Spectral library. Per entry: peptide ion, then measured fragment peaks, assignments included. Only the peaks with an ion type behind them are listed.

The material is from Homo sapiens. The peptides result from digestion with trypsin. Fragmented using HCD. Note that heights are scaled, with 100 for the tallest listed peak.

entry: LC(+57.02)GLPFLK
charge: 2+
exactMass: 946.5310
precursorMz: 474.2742
moz: [120.081,129.102,130.086,133.043,147.113,217.134,218.059,245.128,260.197,268.166,274.120,331.143,358.212,415.233,417.732,504.317,617.397,674.423,834.451]
rel_int: [68,39,28,5,40,14,5,34,26,3,17,23,21,10,12,100,8,64,44]
label: ["imm(F)","y1-H2O","y1-NH3","imm(C(cam))","y1","PF-CO internal","C(+57.02)G internal","PF internal","y2","GLP internal","b2","b3","LPF internal","GLPF internal","y7++","y4","y5","y6","y7"]
Probability correct: 99%

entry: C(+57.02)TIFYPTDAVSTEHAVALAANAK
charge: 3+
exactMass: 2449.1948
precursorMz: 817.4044
moz: [110.072,120.081,129.102,133.043,136.076,147.113,199.108,201.124,215.139,218.151,233.165,234.091,244.075,261.160,262.086,294.181,314.135,332.193,357.158,375.169,385.172,403.231,474.269,484.240,658.390,726.894,757.463,784.410,828.503,883.459,964.989,980.429,1024.499,1282.670]
rel_int: [21,89,33,27,91,22,14,15,18,13,14,35,76,31,59,22,26,20,77,58,37,18,22,20,21,16,14,13,14,100,29,15,12,34]
label: ["imm(H)","imm(F)","y1-H2O","a1","imm(Y)","y1","PT internal","y2-NH3","TI internal","y2","IF-CO internal","a2","b2-H2O","IF internal","b2","y6++","PTD internal","y3","b3-H2O","b3","PTDA internal","y4","y5","PTDAV internal","y7","y15++","y8","y16++","y9","y18++","y19++","b8-H2O","b19++","y13"]
Probability correct: 99%

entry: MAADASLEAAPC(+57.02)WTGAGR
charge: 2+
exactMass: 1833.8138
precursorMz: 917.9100
moz: [102.055,175.090,175.118,203.085,240.135,258.109,274.101,389.147,444.170,461.245,904.408,975.444,1046.486,1175.536,1288.595,1375.623]
rel_int: [10,5,18,14,6,24,5,12,4,4,100,39,33,31,12,16]
label: ["imm(E)","a2","y1","b2","AAP internal","AAD internal","DAS internal","b4","PC(+57.02)W internal","y5","y8","y9","y10","y11","y12","y13"]
Probability correct: 99%

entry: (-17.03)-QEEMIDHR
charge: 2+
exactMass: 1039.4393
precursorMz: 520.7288
moz: [110.072,158.093,175.120,213.088,233.096,241.082,261.092,270.649,294.168,295.153,312.179,336.169,342.129,352.115,360.162,370.125,391.685,400.690,409.195,427.206,456.206,473.171,501.167,511.724,540.291,671.332,782.363,800.379]
rel_int: [3,2,18,7,2,21,3,3,5,2,100,10,5,6,2,54,15,3,3,41,2,2,10,9,34,19,3,6]
label: ["imm(H)","y1-NH3","y1","a2","EM-CO internal","b2","EM internal","y4++","y2-H2O","y2-NH3","y2","y5++","a3","b3-H2O","MID internal","b3","y6-H2O++","y6++","y3-H2O","y3","y7-H2O++","a4","b4","prec-H2O++","y4","y5","y6-H2O","y6"]
Probability correct: 99%

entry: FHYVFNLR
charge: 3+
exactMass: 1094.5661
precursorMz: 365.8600
moz: [110.072,112.087,120.081,136.076,158.092,175.119,271.177,285.134,288.202,301.129,385.218,402.247,448.198,532.287,547.265,549.314]
rel_int: [10,3,100,8,3,21,2,33,14,2,17,25,41,7,6,3]
label: ["imm(H)","imm(R-NH3)","imm(F)","imm(Y)","y1-NH3","y1","y2-NH3","b2","y2","HY internal","y3-NH3","y3","b3","y4-NH3","b4","y4"]
Probability correct: 90%